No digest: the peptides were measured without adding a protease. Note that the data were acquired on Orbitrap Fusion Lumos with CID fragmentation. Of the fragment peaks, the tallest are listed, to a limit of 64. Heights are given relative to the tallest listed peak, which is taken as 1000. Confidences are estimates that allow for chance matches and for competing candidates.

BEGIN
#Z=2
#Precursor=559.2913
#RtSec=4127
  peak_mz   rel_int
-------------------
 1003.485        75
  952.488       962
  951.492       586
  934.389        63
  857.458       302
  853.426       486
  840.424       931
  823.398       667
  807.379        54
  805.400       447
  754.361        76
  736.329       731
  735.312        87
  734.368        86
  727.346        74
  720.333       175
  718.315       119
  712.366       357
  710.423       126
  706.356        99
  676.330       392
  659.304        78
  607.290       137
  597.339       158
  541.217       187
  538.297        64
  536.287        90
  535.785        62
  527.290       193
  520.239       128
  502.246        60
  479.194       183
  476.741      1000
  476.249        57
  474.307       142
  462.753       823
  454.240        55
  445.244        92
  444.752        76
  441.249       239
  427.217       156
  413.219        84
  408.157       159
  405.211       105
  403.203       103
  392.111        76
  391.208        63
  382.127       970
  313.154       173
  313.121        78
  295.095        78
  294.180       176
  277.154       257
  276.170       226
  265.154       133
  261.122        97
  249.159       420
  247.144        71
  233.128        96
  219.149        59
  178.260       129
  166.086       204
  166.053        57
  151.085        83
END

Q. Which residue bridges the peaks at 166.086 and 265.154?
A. For a gap of 99.068, the match is valine (V), with residue mass 99.068.

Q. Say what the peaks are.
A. 166.086: y1 +F, 265.154: y2 +V, 710.423: y6, 857.458: y7 +M(ox), 261.122: b2 +PY, 408.157: b3 +M(ox), 479.194: b4 +A, 607.290: b5 +K, 754.361: b6 +F, 853.426: b7 +V, 427.217: b7++, 952.488: b8 +V, 247.144: y2-H2O, 840.424: y7-NH3, 1003.485: y8-NH3, 502.246: y8-NH3++, 233.128: a2, 527.290: parent-CH4SO++, 474.307: int KFVV

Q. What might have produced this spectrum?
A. PYM(ox)AKFVVF
Posterior probability: 99%
Other candidates: none
Likely co-fragmented peptide: LYQDGVFKF/2 at m/z 558.79, with 277.154: b2, 294.180: y2, 405.211: b3, 441.249: y3, 520.239: b4, 597.339: y5, 676.330: b6, 712.366: y6, 823.398: b7, 951.492: b8